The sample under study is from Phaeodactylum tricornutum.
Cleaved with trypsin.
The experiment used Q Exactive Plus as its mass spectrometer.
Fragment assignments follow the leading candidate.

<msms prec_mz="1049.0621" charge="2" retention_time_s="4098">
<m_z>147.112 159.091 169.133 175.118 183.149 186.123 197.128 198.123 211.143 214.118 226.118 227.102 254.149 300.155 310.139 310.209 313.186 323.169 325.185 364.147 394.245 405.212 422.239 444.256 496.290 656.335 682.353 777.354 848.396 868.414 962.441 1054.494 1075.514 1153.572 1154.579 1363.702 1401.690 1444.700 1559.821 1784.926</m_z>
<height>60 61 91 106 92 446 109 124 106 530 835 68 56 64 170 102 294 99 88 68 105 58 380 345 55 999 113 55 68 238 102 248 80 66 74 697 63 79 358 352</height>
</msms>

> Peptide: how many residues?
A total of 19 residues.

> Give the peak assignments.
175.118: y1 +R, 444.256: y4 +TAP, 656.335: y6 +PD, 868.414: y8 +PD, 1054.494: y9 +W, 1153.572: y10 +V, 1363.702: y12 +PL, 682.353: y12++, 1559.821: y14 +PV, 1784.926: y16 +PQ, 214.118: b2 +NV, 313.186: b3 +V, 186.123: a2, 169.133: VP-CO internal, 183.149: PL-CO internal, 197.128: VP internal, 198.123: PQ-CO internal, 211.143: PL internal, 226.118: PQ internal, 310.139: PDP internal, 310.209: VPL internal, 323.169: PQP internal, 325.185: VPQ internal, 422.239: VPQP internal, 496.290: PLVW internal, 159.091: imm W, 1154.579: y10 isotope

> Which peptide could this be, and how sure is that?
NVVPQPVPLVWPDPDTAPR
ID confidence: 0.99

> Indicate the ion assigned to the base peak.
Assignment for m/z 656.335: y6, i.e. the last 6 residues (PDTAPR), charge 1+.